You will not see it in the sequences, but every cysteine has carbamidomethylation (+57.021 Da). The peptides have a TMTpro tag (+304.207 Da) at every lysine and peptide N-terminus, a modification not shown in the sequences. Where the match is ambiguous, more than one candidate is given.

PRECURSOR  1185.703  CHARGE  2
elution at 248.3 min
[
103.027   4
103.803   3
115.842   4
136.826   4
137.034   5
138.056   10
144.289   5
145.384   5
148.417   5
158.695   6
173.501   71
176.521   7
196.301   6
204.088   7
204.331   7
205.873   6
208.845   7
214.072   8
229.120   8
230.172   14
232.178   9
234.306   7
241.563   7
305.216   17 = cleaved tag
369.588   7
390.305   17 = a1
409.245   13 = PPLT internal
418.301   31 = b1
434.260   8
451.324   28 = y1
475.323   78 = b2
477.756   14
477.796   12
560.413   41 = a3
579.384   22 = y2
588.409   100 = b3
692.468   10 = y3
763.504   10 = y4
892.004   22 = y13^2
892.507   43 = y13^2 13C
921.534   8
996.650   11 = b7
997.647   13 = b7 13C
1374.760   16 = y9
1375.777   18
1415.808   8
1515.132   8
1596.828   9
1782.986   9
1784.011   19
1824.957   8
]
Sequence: LGLPPLTPEQQEALQK
Estimated probability: 0.99
Mods: only the fixed ones
Matched intensity: 58%
Cleavages seen: 8 of 15
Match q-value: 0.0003
From protein: Poly(U)-binding-splicing factor PUF60 (Puf60, Q3UEB3)

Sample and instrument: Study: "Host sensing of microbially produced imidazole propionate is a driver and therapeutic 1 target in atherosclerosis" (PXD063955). The sample was obtained from Mus musculus. The digest was prepared with trypsin. Peptides were fragmented with HCD and the spectra were recorded on Orbitrap Fusion.